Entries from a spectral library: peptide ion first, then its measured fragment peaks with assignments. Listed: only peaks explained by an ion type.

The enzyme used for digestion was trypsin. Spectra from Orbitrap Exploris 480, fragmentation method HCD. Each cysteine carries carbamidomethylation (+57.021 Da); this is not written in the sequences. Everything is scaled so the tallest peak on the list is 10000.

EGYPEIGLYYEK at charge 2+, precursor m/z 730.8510
	129.1015 | 3206 [y1-H2O]
	130.0856 | 929 [y1-NH3]
	136.0750 | 10000 [imm Y]
	143.1172 | 792 [internal-IG-CO]
	147.1120 | 1949 [y1]
	159.0754 | 464 [a2]
	169.0595 | 717 [b2-H2O]
	171.1121 | 707 [internal-IG]
	187.0702 | 1486 [b2]
	199.1069 | 1102 [internal-PE-CO]
	227.1014 | 2576 [internal-PE]
	243.1333 | 456 [internal-EI]
	258.1443 | 533 [y2-H2O]
	276.1539 | 504 [y2]
	340.1878 | 533 [internal-PEI]
	439.2163 | 771 [y3]
	556.2848 | 1296 [y9++]
	602.2750 | 822 [y4]
	772.3842 | 1625 [y6]
	885.4695 | 1879 [y7]
	1014.5099 | 969 [y8]
	1111.5601 | 2791 [y9]
ID confidence: very high

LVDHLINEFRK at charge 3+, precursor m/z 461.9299
	110.0706 | 7188 [imm H]
	120.0800 | 10000 [imm F]
	129.1015 | 5960 [y1-H2O]
	130.0855 | 2443 [y1-NH3]
	147.1119 | 6644 [y1]
	185.1636 | 7772 [a2]
	352.1589 | 4026 [internal-VDH]
	366.1752 | 4434 [internal-DHL]
	450.2816 | 3218 [y3]
	465.2433 | 3274 [b4]
	528.7976 | 2754 [y8++]
	586.3089 | 2477 [y9++]
	693.3627 | 6719 [y5]
	806.4465 | 8302 [y6]
	919.5311 | 6347 [y7]
ID confidence: very high

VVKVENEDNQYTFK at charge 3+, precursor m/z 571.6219
	120.0803 | 2319 [imm F]
	129.1017 | 10000 [y1-H2O]
	130.0858 | 2042 [y1-NH3]
	136.0752 | 4253 [imm Y]
	147.1122 | 3857 [y1]
	171.1486 | 5117 [a2]
	199.1434 | 1421 [b2]
	294.1800 | 1970 [y2]
	395.2284 | 1532 [y3]
	558.2904 | 1515 [y4]
	686.3463 | 605 [y5]
	800.3918 | 1206 [y6]
	915.4158 | 882 [y7]
ID confidence: very high

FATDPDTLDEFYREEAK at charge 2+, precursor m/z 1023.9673
	120.0802 | 7586 [imm F]
	129.1016 | 2672 [y1-H2O]
	130.0849 | 983 [y1-NH3]
	136.0753 | 1565 [imm Y]
	147.1119 | 1758 [y1]
	191.1167 | 4892 [a2]
	213.0860 | 2520 [internal-DP]
	218.1487 | 2831 [y2]
	219.1118 | 8572 [b2]
	302.1450 | 989 [b3-H2O]
	314.1331 | 1717 [internal-TDP]
	320.1600 | 1392 [b3]
	417.1744 | 1330 [b4-H2O]
	435.1830 | 2053 [b4]
	542.2409 | 1775 [internal-PDTLD]
	632.3245 | 1113 [y5]
	700.8407 | 1427 [y11++]
	797.8635 | 1630 [y13-H2O++]
	806.8735 | 10000 [y13++]
	914.9109 | 1230 [y15++]
	942.4537 | 2246 [y7]
	1015.4470 | 1107 [parent-NH3++]
	1071.5038 | 3683 [y8]
	1186.5306 | 3945 [y9]
	1299.6071 | 2453 [y10]
	1400.6638 | 3084 [y11]
	1515.6844 | 1791 [y12]
	1612.7458 | 8268 [y13]
ID confidence: very high